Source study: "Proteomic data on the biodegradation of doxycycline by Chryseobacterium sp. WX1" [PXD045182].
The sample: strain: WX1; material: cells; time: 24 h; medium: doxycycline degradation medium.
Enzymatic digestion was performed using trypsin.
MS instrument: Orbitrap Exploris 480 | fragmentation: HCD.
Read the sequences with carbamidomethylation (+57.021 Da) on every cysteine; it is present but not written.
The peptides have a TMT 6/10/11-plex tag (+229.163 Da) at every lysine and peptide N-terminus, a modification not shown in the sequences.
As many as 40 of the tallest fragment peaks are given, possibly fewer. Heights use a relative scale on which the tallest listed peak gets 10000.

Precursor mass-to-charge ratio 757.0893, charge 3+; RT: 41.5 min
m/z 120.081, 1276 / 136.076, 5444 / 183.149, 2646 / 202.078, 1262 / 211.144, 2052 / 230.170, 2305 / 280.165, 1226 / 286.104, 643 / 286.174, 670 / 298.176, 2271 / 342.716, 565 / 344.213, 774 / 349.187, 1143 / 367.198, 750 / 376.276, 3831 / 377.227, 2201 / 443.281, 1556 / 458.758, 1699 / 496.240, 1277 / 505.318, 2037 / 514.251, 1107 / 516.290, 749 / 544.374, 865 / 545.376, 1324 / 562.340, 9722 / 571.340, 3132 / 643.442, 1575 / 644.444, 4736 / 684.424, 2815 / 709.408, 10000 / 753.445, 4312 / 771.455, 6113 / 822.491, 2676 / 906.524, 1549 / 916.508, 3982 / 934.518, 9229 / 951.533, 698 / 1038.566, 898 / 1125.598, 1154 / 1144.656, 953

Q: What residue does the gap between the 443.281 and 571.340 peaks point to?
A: The observed gap, 128.059, agrees with the residue mass of glutamine (Q), 128.059.

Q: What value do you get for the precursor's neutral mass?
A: 2268.246 Da. Working: subtract the proton mass 1.00728 from the m/z, then multiply by 3.

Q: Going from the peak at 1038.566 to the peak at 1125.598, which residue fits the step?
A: Peak-to-peak difference 87.032; matches serine (S), residue mass 87.032.

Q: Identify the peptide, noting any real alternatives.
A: NVQLSYPLSSEIFGEK
Assignment confidence: 99%
Alternative assignments: -

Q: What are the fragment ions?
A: {"Imm-F": 120.081, "Imm-Y": 136.076, "internal PL-CO": 183.149, "internal PL": 211.144, "tag ion": 230.170, "internal PLS-H2O": 280.165, "internal PLS": 298.176, "b1": 344.213, "y1": 376.276, "b2": 443.281, "y2": 505.318, "internal PLSSE": 514.251, "y3": 562.340, "b3": 571.340, "b4": 684.424, "y4": 709.408, "b5-H2O": 753.445, "b5": 771.455, "y5": 822.491, "a6": 906.524, "b6-H2O": 916.508, "b6": 934.518, "y6": 951.533, "y7": 1038.566, "y8": 1125.598, "b8": 1144.656}

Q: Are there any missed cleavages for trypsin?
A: There are none.